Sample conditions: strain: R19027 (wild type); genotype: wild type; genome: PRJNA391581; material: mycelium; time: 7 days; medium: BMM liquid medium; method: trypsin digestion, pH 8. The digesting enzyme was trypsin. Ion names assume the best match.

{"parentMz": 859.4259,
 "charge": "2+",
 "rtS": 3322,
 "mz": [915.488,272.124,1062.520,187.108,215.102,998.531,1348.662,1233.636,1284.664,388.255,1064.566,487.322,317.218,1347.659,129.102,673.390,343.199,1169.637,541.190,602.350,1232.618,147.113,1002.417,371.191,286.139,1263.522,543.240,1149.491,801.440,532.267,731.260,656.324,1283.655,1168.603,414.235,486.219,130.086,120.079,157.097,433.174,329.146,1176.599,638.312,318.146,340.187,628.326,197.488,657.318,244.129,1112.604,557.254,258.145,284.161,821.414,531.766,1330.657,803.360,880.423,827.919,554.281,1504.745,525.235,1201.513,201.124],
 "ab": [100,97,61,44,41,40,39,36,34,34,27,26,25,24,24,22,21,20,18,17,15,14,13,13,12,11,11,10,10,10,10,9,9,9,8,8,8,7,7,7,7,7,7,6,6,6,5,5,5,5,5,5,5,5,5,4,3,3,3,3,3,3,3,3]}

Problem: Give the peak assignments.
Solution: [(129.102, "y1-H2O"), (130.086, "y1-NH3"), (147.113, "y1"), (157.097, "internal-VG"), (187.108, "a2"), (215.102, "b2"), (244.129, "a3"), (272.124, "b3"), (286.139, "internal-DGI"), (317.218, "y3"), (318.146, "internal-GIM(ox)"), (329.146, "internal-GVDG"), (343.199, "a4"), (371.191, "b4"), (388.255, "y4"), (433.174, "internal-DGIM(ox)"), (486.219, "b5"), (487.322, "y5"), (525.235, "b6-H2O"), (531.766, "y11^2"), (543.240, "b6"), (602.350, "y6"), (628.326, "a7"), (638.312, "b7-H2O"), (656.324, "b7"), (673.390, "y7"), (801.440, "y8"), (803.360, "b8"), (915.488, "y10"), (998.531, "y11-CH4SO"), (1062.520, "y11"), (1283.655, "y14-CH4SO"), (1347.659, "y14"), (1348.662, "y14 M+1")]

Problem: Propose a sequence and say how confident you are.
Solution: DVGVDGIM(ox)GGQADVAGLK (99%)